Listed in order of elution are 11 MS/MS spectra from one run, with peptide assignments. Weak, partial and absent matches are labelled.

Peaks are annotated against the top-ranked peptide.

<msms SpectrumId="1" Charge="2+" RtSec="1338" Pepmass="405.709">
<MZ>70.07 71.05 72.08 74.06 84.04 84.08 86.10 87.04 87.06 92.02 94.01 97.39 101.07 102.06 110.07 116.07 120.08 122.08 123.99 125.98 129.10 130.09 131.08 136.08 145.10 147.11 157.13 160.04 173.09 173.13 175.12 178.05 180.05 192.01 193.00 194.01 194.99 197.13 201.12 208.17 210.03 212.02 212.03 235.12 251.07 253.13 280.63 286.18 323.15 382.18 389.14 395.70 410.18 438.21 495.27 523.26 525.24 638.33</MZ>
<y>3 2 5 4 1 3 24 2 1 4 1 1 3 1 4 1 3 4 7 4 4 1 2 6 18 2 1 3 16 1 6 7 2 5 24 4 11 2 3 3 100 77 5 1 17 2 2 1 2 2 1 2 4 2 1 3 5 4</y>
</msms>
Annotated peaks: 116.07 is y1+, 253.13 is y2+, 438.21 is y5+, 525.24 is y6+, 638.33 is y7+, 173.09 is b2+, 286.18 is b3+, 235.12 is y2-H2O+, 74.06 is a1+, 145.10 is a2+, 70.07 is Imm-P, 86.10 is Imm-L/I, 110.07 is Imm-H
Peptide: TALSGGAHP - moderate

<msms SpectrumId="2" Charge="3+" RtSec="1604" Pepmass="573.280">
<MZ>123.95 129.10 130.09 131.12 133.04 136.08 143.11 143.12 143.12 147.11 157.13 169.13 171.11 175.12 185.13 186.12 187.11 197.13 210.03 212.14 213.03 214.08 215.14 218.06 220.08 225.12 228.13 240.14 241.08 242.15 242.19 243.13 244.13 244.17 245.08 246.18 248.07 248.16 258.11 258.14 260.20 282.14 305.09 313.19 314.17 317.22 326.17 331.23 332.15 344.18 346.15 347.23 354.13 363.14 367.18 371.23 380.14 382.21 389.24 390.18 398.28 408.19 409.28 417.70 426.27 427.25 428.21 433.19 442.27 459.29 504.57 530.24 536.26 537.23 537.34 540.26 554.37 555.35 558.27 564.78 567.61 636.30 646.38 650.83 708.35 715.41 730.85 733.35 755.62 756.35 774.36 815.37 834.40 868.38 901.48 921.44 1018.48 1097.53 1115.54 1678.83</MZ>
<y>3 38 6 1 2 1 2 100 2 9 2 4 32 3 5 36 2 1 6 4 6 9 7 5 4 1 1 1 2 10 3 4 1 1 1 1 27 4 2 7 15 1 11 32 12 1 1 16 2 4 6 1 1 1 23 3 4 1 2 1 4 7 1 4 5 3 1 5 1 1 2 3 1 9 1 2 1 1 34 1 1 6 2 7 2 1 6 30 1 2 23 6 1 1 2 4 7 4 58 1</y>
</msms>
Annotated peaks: 147.11 is y1+, 248.16 is y2+, 408.19 is y3+, 537.23 is y4+, 636.30 is y5+, 733.35 is y6+, 367.18 is y6++, 834.40 is y7+, 417.70 is y7++, 921.44 is y8+, 1018.48 is y9+, 1115.54 is y10+, 558.27 is y10++, 650.83 is y12++, 730.85 is y13++, 774.36 is y14++, 171.11 is b2+, 258.14 is b3+, 129.10 is y1-H2O+, 130.09 is y1-NH3+, 390.18 is y3-H2O+, 1097.53 is y10-H2O+, 240.14 is b3-H2O+, 143.12 is a2+, 567.61 is parent-NH3+++, 169.13 is PV-CO internal, 186.12 is GK internal, 187.11 is VS internal, 197.13 is PV internal, 218.06 is C(+57.02)G internal, 220.08 is SC(+57.02)-CO internal, 248.07 is SC(+57.02) internal, 282.14 is PPS internal, 305.09 is SC(+57.02)G internal, 326.17 is PVE internal, 346.15 is C(+57.02)GK internal, 433.19 is SC(+57.02)GK internal, 133.04 is Imm-C(cam)
Peptide: AVSC(+57.02)GKPPSTPVEC(+57.02)TK - very strong

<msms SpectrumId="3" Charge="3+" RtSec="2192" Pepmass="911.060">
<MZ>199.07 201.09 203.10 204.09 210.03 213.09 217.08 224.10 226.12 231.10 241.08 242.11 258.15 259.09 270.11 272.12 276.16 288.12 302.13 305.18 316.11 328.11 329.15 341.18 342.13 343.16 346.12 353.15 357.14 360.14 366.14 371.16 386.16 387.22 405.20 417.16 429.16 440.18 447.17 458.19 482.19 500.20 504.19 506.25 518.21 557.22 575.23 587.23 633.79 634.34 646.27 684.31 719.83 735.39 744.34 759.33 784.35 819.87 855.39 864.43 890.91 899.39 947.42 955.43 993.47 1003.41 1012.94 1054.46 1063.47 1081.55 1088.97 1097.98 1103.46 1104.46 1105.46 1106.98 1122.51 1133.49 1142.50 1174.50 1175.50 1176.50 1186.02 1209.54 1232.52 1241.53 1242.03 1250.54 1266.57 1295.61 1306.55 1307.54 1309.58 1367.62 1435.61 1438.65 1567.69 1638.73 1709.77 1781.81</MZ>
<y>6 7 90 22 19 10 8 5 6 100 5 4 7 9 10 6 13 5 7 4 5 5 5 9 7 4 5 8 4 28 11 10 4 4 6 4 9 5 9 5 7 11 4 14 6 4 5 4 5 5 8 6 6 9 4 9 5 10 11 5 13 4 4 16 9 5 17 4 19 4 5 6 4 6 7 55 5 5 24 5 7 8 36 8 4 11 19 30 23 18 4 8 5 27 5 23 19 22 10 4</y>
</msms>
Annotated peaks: 276.16 is y2+, 405.20 is y3+, 203.10 is y3++, 506.25 is y4+, 634.34 is y5+, 735.39 is y6+, 864.43 is y7+, 993.47 is y8+, 1122.51 is y9+, 1209.54 is y10+, 1266.57 is y11+, 633.79 is y11++, 1367.62 is y12+, 684.31 is y12++, 1438.65 is y13+, 719.83 is y13++, 1567.69 is y14+, 784.35 is y14++, 1638.73 is y15+, 819.87 is y15++, 1709.77 is y16+, 855.39 is y16++, 890.91 is y17++, 955.43 is y18++, 1012.94 is y19++, 1063.47 is y20++, 1106.98 is y21++, 1142.50 is y22++, 1186.02 is y23++, 1250.54 is y24++, 231.10 is b2+, 360.14 is b3+, 447.17 is b4+, 518.21 is b5+, 258.15 is y2-H2O+, 1054.46 is y20-H2O++, 1097.98 is y21-H2O++, 1133.49 is y22-H2O++, 1241.53 is y24-H2O++, 1242.03 is y24-NH3++, 1306.55 is y25-NH3++, 213.09 is b2-H2O+, 342.13 is b3-H2O+, 429.16 is b4-H2O+, 500.20 is b5-H2O+, 587.23 is b6-H2O+, 199.07 is ES-H2O internal, 201.09 is EA internal, 217.08 is ES internal, 241.08 is EE-H2O internal, 259.09 is EE internal, 270.11 is ESA-H2O internal, 272.12 is EAA internal, 288.12 is ESA internal, 302.13 is EAT internal, 316.11 is DEA internal, 328.11 is EES-H2O internal, 343.16 is EAAA internal, 346.12 is EES internal, 417.16 is EESA internal
Peptide: TEESASTDEAAAEATGSEEETKTEEK at M+1 - very strong

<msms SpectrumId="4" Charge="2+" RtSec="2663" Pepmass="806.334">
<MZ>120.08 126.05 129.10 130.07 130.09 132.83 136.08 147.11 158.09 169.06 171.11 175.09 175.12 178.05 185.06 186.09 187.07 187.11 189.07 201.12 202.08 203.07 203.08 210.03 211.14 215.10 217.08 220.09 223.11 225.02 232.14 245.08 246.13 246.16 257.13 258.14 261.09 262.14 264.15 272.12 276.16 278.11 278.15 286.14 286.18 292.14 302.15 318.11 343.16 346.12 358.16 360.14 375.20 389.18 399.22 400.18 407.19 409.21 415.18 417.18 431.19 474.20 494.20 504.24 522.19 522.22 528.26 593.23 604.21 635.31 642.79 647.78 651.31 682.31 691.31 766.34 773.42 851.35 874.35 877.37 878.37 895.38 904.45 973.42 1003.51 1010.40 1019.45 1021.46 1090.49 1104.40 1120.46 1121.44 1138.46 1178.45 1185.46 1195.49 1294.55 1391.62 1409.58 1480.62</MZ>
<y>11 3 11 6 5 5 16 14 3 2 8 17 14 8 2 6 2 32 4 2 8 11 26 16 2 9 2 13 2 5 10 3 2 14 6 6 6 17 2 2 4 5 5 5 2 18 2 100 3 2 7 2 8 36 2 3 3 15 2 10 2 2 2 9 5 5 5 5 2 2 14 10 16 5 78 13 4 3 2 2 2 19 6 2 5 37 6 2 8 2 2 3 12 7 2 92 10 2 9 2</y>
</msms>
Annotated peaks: 175.12 is y1+, 246.16 is y2+, 375.20 is y3+, 504.24 is y4+, 651.31 is y5+, 766.34 is y6+, 895.38 is y7+, 1010.40 is y8+, 1138.46 is y9+, 1195.49 is y10+, 1294.55 is y11+, 647.78 is y11++, 1409.58 is y12+, 1480.62 is y13+, 203.08 is b2+, 318.11 is b3+, 417.18 is b4+, 474.20 is b5+, 158.09 is y1-NH3+, 877.37 is y7-H2O+, 1120.46 is y9-H2O+, 1121.44 is y9-NH3+, 1178.45 is y10-NH3+, 175.09 is a2+, 389.18 is a4+, 186.09 is GQ internal, 187.07 is AD internal, 187.11 is DV-CO internal, 215.10 is DV internal, 217.08 is DE-CO internal, 245.08 is DE internal, 272.12 is DVG internal, 286.14 is ADV internal, 343.16 is ADVG internal, 400.18 is DVGQ internal, 120.08 is Imm-F, 878.37 is y7-H2O+ 13C
Peptide: MADVGQDEDFEEAR - very strong

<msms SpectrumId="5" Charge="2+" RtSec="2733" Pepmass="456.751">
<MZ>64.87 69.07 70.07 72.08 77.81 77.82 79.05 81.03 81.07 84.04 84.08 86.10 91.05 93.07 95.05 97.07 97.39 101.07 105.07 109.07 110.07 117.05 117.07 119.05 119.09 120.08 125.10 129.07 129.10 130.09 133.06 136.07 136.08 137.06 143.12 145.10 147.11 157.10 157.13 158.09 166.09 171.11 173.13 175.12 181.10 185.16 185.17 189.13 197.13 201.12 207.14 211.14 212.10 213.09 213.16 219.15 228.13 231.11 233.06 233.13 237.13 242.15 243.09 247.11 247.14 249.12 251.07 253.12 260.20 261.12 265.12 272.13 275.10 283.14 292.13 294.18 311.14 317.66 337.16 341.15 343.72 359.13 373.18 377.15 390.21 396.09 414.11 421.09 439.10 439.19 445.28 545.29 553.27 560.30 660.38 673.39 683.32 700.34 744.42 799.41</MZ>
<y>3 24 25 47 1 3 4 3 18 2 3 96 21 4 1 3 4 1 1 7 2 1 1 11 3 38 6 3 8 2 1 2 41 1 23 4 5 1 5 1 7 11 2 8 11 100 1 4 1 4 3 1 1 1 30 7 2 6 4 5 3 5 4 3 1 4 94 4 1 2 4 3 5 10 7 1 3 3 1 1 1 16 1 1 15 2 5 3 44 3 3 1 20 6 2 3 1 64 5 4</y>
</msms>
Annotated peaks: 175.12 is y1+, 390.21 is y3+, 553.27 is y4+, 700.34 is y5+, 799.41 is y6+, 213.16 is b2+, 158.09 is y1-NH3+, 272.13 is y2-NH3+, 373.18 is y3-NH3+, 683.32 is y5-NH3+, 185.16 is a2+, 219.15 is VF-CO internal, 247.11 is YT-H2O internal, 247.14 is VF internal, 265.12 is YT internal, 283.14 is FY-CO internal, 311.14 is FY internal, 72.08 is Imm-V, 86.10 is Imm-L/I, 120.08 is Imm-F, 136.08 is Imm-Y
Peptide: LVFYTNR - very strong

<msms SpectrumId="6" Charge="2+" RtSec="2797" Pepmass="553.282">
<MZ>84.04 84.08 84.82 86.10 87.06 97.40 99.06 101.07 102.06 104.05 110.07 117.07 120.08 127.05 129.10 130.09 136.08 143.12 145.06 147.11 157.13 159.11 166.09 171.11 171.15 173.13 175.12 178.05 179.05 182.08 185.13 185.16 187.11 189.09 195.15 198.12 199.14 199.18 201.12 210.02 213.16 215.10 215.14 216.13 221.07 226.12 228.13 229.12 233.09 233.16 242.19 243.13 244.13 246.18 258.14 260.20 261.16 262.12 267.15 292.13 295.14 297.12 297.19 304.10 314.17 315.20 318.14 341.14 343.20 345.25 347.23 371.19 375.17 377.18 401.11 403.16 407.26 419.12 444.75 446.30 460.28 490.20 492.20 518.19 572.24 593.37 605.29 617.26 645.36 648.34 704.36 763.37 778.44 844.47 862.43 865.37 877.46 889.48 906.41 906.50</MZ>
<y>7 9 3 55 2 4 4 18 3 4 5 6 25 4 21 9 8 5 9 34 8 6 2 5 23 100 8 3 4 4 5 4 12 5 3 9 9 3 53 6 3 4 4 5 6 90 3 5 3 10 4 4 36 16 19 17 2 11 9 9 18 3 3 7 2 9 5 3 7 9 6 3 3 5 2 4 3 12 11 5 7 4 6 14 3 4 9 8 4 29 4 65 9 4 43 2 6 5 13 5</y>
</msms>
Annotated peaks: 147.11 is y1+, 246.18 is y2+, 345.25 is y3+, 460.28 is y4+, 648.34 is y6+, 763.37 is y7+, 862.43 is y8+, 145.06 is b2+, 244.13 is b3+, 343.20 is b4+, 129.10 is y1-H2O+, 130.09 is y1-NH3+, 127.05 is b2-H2O+, 226.12 is b3-H2O+, 117.07 is a2+, 216.13 is a3+, 315.20 is a4+, 304.10 is DGM internal, 314.17 is VVD internal, 371.19 is VVDG internal, 403.16 is VDGM internal, 419.12 is DGMD internal, 84.08 is Imm-K-NH3, 104.05 is Imm-M
Peptide: GSVVDGMDVVK - very strong

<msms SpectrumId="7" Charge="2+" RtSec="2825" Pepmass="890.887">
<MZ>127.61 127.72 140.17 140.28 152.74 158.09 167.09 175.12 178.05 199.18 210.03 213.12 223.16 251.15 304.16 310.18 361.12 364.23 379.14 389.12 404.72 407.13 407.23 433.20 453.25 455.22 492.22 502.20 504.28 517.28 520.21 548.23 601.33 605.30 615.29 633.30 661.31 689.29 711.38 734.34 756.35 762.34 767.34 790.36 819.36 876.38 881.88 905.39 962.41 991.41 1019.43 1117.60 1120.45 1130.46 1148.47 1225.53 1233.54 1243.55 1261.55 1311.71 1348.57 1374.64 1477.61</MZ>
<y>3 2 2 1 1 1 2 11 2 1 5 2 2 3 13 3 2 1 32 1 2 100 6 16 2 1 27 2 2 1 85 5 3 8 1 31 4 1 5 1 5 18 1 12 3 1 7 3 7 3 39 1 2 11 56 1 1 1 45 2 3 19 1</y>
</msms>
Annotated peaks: 175.12 is y1+, 304.16 is y2+, 433.20 is y3+, 548.23 is y4+, 661.31 is y5+, 790.36 is y6+, 905.39 is y7+, 962.41 is y8+, 1019.43 is y9+, 1148.47 is y10+, 1261.55 is y11+, 1374.64 is y12+, 756.35 is y13++, 407.13 is b4+, 520.21 is b5+, 633.30 is b6+, 762.34 is b7+, 819.36 is b8+, 876.38 is b9+, 991.41 is b10+, 1120.45 is b11+, 1233.54 is b12+, 1348.57 is b13+, 1477.61 is b14+, 158.09 is y1-NH3+, 1130.46 is y10-H2O+, 1243.55 is y11-H2O+, 389.12 is b4-H2O+, 502.20 is b5-H2O+, 615.29 is b6-H2O+, 379.14 is a4+, 492.22 is a5+, 605.30 is a6+, 734.34 is a7+, 881.88 is parent-H2O++, 223.16 is HL-CO internal, 251.15 is HL internal, 364.23 is HLI internal
Peptide: DN(-17.03)GHLIEGGDEIDEER - moderate

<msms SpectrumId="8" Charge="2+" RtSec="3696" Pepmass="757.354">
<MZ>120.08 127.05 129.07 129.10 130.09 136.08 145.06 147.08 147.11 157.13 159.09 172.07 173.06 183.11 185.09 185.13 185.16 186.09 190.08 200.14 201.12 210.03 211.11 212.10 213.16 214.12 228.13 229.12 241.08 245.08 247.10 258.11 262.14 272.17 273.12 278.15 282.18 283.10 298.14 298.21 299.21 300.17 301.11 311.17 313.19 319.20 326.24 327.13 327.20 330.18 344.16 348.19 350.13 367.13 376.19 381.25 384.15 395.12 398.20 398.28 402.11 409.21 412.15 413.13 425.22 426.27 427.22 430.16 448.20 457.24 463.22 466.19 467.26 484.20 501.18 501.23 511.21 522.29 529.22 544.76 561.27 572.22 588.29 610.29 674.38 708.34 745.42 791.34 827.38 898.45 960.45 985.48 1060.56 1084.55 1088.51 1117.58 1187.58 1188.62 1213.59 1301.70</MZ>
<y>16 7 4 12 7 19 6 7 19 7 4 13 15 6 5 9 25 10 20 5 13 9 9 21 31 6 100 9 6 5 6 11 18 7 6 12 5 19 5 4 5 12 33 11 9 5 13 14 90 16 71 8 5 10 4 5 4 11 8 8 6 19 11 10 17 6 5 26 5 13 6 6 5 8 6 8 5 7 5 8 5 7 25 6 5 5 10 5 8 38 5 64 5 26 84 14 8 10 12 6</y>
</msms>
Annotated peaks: 147.11 is y1+, 278.15 is y2+, 425.22 is y3+, 588.29 is y4+, 898.45 is y7+, 985.48 is y8+, 1084.55 is y9+, 1213.59 is y10+, 173.06 is b2+, 301.11 is b3+, 430.16 is b4+, 529.22 is b5+, 129.10 is y1-H2O+, 130.09 is y1-NH3+, 283.10 is b3-H2O+, 412.15 is b4-H2O+, 413.13 is b4-NH3+, 511.21 is b5-H2O+, 145.06 is a2+, 273.12 is a3+, 501.23 is a5+, 311.17 is PNV internal, 398.20 is VSPN internal, 120.08 is Imm-F, 136.08 is Imm-Y
Peptide: N(+0.98)GQEVSPNVYFMK - strong

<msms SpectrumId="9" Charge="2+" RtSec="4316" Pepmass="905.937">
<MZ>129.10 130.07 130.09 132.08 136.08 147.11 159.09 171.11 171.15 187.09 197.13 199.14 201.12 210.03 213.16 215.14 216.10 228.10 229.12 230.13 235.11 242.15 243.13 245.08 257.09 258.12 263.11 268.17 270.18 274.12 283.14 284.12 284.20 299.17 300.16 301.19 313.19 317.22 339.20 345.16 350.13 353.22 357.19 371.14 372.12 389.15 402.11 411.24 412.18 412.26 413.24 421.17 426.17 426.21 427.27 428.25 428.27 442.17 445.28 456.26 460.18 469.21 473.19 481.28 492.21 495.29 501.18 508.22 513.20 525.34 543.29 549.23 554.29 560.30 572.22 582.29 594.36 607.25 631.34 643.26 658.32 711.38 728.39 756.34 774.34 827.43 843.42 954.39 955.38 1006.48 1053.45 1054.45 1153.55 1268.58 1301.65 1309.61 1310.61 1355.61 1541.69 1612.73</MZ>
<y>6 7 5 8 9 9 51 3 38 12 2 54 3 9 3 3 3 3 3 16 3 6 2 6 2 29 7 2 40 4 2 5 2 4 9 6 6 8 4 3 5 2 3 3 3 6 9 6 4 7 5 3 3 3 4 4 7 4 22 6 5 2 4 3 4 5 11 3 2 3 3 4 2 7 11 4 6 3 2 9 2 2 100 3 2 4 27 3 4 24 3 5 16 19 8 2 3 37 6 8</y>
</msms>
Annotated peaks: 147.11 is y1+, 317.22 is y3+, 445.28 is y4+, 560.30 is y5+, 631.34 is y6+, 728.39 is y7+, 843.42 is y8+, 1006.48 is y9+, 1153.55 is y10+, 1268.58 is y11+, 1355.61 is y12+, 1541.69 is y13+, 1612.73 is y14+, 199.14 is b2+, 270.18 is b3+, 456.26 is b4+, 543.29 is b5+, 658.32 is b6+, 129.10 is y1-H2O+, 130.09 is y1-NH3+, 427.27 is y4-H2O+, 428.25 is y4-NH3+, 171.15 is a2+, 428.27 is a4+, 171.11 is VA internal, 230.13 is AW-CO internal, 258.12 is AW internal, 274.12 is WS internal, 284.12 is DPA internal, 299.17 is QGI internal, 345.16 is AWS internal, 350.13 is SDF internal, 357.19 is VAW internal, 371.14 is WSD-H2O internal, 389.15 is WSD internal, 412.18 is PADQ internal, 426.17 is DFY internal, 460.18 is AWSD internal, 469.21 is PADQG internal, 513.20 is SDFY internal, 582.29 is PADQGI internal, 136.08 is Imm-Y, 159.09 is Imm-W
Peptide: VVAWSDFYDPADQGIK - very strong

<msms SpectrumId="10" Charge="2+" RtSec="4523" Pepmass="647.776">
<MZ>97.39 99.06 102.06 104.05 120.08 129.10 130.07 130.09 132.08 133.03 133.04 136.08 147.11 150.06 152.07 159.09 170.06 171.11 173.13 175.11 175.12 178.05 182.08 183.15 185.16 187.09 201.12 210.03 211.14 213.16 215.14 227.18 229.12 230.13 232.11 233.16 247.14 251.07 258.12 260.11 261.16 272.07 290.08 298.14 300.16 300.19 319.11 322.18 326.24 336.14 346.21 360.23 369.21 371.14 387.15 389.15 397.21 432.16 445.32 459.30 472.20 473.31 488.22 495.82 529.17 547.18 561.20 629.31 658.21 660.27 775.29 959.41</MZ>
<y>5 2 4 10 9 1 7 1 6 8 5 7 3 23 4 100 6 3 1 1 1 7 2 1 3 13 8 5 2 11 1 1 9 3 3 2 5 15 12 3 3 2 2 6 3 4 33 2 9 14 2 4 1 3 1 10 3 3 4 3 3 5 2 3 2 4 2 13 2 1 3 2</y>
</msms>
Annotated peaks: 150.06 is y1+, 336.14 is y2+, 229.12 is b2+, 389.15 is b3+, 488.22 is b4+, 660.27 is b6+, 775.29 is b7+, 959.41 is b9+, 371.14 is b3-H2O+, 201.12 is a2+, 300.16 is DIA internal, 387.15 is VGDD internal, 432.16 is C(+57.02)VGD internal, 102.06 is Imm-E, 104.05 is Imm-M, 133.04 is Imm-C(cam), 159.09 is Imm-W
Peptide: VEC(+57.02)VGDDIAWM - very strong

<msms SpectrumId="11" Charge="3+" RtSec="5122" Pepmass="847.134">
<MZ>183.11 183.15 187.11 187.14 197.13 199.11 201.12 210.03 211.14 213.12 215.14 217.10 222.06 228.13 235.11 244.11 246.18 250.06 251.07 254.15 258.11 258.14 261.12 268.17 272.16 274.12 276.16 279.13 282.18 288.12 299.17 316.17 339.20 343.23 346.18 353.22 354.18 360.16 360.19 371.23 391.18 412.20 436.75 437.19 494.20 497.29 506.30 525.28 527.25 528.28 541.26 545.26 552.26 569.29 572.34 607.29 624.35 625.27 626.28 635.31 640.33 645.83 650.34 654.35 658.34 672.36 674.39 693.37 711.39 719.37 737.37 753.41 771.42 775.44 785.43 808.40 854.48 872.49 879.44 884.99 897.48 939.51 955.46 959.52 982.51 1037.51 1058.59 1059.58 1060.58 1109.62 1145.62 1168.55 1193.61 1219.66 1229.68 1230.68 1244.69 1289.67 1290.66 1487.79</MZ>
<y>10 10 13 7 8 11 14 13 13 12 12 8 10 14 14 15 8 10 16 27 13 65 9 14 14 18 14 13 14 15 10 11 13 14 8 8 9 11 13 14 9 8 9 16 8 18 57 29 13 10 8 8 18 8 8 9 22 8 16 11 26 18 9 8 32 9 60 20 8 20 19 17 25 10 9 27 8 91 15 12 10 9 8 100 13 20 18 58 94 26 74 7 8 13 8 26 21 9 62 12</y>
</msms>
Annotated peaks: 246.18 is y2+, 506.30 is y4+, 674.39 is y6+, 775.44 is y7+, 872.49 is y8+, 436.75 is y8++, 959.52 is y9+, 1058.59 is y10+, 1145.62 is y11+, 1244.69 is y12+, 1487.79 is y14+, 884.99 is y17++, 201.12 is b2+, 272.16 is b3+, 371.23 is b4+, 658.34 is b7+, 771.42 is b8+, 939.51 is b10+, 1109.62 is b12+, 854.48 is y8-H2O+, 183.11 is b2-H2O+, 254.15 is b3-H2O+, 353.22 is b4-H2O+, 569.29 is b6-H2O+, 640.33 is b7-H2O+, 753.41 is b8-H2O+, 343.23 is a4+, 258.14 is SAV internal, 282.18 is AIP internal, 288.12 is SEA internal, 339.20 is PALG internal, 360.19 is PYV internal, 525.28 is PALGW internal, 528.28 is PAPYV internal, 624.35 is PALGWV internal
Peptide: LSAVSEAIPALGWVSVSPTPAPYVK - very strong

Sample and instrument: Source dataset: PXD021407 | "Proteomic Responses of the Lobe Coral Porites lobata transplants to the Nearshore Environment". Organism of origin: Porites lobata. Digestion: trypsin. Fragmentation by HCD; spectra measured on Q Exactive.